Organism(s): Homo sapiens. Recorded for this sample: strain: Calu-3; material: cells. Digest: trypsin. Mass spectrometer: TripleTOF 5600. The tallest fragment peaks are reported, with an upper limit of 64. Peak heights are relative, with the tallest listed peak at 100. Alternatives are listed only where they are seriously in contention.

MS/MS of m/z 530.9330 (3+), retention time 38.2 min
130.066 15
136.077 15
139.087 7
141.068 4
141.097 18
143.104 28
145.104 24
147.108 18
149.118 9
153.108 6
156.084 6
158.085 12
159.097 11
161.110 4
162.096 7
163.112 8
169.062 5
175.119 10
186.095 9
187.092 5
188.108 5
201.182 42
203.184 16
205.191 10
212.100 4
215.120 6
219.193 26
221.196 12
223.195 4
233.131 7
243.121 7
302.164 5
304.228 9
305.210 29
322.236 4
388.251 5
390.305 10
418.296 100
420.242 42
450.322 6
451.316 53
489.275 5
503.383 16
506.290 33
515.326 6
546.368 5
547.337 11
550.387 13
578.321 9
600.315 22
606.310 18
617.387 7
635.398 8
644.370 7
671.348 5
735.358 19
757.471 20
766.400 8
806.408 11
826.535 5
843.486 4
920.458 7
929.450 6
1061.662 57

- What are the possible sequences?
  [+304.2054]-DWEANAC[+45.9877]K[+304.2054], 0.99

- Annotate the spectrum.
  y1 +K[+304.2054] 451.316, y2 +C[+45.9877] 600.315, y3 +A 671.348, b1 +[+304.2054]-D 420.242, b2 +W 606.310, b3 +E 735.358, b4 +A 806.408, b5 +N 920.458, a2 578.321, intact tag 305.210

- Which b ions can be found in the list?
  b1, b2, b3, b4 and b5.

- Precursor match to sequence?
  Expected m/z 530.9337; deviation -1.2 ppm.

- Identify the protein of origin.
  Glutamine--fructose-6-phosphate aminotransferase [isomerizing] 1 (GFPT1, Q06210), residues 49 to 56.